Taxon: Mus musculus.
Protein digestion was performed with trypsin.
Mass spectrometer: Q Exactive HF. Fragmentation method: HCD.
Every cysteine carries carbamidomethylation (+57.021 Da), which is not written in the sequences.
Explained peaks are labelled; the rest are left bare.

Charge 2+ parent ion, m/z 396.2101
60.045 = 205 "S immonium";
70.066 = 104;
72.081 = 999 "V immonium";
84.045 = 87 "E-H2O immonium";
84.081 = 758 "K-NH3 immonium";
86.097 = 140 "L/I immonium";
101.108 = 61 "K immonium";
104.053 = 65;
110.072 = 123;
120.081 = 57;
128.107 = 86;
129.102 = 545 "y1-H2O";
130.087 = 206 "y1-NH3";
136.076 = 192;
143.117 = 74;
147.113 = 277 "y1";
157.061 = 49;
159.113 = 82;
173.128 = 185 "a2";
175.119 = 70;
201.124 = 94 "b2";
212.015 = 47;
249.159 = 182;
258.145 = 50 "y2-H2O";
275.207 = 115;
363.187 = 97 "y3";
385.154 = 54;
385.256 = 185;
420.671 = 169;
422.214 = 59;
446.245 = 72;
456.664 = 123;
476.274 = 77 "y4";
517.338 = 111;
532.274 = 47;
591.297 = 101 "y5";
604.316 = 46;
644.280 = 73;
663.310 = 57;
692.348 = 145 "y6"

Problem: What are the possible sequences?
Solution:
- VTDLSEK (firm)